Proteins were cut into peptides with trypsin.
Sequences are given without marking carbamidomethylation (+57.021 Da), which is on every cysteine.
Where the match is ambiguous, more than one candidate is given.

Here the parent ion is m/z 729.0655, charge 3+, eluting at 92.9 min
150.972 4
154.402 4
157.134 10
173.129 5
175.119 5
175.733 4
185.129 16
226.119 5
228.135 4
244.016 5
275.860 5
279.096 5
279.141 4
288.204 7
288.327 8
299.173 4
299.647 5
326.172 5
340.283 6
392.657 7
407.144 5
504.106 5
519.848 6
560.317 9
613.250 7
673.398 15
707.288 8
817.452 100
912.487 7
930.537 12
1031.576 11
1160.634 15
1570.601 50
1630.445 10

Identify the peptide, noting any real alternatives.
ALNDTAVQVIETISGLSNALR
Probability correct: 99%
Close rivals: nothing close

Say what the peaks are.
157.13: a2
175.12: y1
185.13: b2
228.14: LN internal
288.20: y2
299.17: b3
560.32: y5
673.40: y6
817.45: y8
912.49: b9
930.54: y9
1031.58: y10
1160.63: y11

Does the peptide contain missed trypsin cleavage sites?
None.

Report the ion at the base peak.
For m/z 817.452, the assignment is y8: the last 8 residues (SGLSNALR), charge 1+.